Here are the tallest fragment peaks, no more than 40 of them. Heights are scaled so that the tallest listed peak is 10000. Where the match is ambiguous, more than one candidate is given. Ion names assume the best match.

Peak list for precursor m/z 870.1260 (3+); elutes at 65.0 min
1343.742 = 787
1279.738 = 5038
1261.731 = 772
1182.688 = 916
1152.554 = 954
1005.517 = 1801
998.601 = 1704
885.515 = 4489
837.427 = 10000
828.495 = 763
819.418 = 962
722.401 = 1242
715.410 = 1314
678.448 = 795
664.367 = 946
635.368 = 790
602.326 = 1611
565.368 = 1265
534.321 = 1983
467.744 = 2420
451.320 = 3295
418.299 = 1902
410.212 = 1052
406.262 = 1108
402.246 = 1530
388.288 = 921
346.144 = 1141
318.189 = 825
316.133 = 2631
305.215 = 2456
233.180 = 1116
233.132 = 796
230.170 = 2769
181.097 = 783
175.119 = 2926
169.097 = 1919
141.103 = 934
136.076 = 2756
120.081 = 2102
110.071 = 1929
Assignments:
y1: 175.119
y4: 402.246
y6: 602.326
y7: 715.410
y8: 828.495
y9: 885.515
y10: 998.601
y13: 1343.742
b1: 406.262
b2: 534.321
b3: 635.368
b4: 722.401
b5: 837.427
b7: 1005.517
b8: 1152.554
y12-CH4SO: 1182.688
y13-CH4SO: 1279.738
b5-H2O: 819.418
internal PA-CO: 141.103
internal PA: 169.097
internal PAM(+15.99): 316.133
internal PTM(+15.99): 346.144
intact tag: 305.215
Candidate peptides:
1. (+304.21)-TQTSDPAM(+15.99)LPTM(+15.99)IGLLAEAGVR | 0.99
Chemical formula: C105[13C]7H191N27[15N]2O37S2; Mass error: -0.4 ppm; Share of listed intensity explained: 65%; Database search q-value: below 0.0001; Protein: D-3-phosphoglycerate dehydrogenase (PHGDH, O43175); Order taken from the database: P6-A7, P10-M12, A17-E18, A19-V21

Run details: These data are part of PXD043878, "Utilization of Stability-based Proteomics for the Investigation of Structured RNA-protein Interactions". Species sampled: Homo sapiens. Peptides were generated by digestion with trypsin. The instrument in this experiment was Orbitrap Exploris 480; ions were fragmented by HCD.